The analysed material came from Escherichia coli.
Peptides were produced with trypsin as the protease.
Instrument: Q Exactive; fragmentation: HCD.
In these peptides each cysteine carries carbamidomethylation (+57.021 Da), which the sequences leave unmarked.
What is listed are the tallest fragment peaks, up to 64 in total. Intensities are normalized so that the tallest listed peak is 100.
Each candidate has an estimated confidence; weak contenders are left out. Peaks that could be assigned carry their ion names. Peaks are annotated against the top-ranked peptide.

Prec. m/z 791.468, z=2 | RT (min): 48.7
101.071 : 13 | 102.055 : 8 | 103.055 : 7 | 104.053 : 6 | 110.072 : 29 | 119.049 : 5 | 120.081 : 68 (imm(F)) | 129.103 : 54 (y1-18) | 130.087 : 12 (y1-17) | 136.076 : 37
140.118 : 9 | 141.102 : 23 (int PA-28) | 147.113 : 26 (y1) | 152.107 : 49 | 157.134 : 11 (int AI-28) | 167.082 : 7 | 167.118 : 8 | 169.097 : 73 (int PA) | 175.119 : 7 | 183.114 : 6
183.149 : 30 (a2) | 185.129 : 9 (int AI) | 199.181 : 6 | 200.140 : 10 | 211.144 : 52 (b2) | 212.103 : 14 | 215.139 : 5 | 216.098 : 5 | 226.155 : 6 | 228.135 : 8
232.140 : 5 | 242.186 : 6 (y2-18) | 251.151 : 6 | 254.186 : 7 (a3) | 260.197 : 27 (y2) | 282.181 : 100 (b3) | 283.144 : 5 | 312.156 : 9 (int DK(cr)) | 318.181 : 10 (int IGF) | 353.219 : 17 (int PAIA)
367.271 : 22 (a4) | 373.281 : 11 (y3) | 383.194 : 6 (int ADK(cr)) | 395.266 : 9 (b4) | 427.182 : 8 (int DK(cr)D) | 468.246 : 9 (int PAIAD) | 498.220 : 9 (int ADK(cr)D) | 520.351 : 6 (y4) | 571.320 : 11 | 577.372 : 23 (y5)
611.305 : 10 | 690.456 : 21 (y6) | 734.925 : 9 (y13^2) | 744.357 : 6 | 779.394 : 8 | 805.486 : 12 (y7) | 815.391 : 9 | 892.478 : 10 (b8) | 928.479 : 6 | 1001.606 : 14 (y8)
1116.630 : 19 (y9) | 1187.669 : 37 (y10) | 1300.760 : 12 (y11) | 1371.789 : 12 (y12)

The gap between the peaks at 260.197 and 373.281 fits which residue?
It works out to 113.084, which fits leucine or isoleucine (L/I) (residue mass 113.084).

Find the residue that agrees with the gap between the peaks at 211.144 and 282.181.
The spacing of 71.037 matches alanine (A), whose residue mass is 71.037.

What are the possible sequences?
LPAIADK(cr)DIGFILK
Assignment confidence: secure

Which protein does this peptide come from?
PEP-dependent dihydroxyacetone kinase, ADP-binding subunit DhaL (dhaL, P76014), residues 53 to 66.

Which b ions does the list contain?
b2, b3, b4 and b8.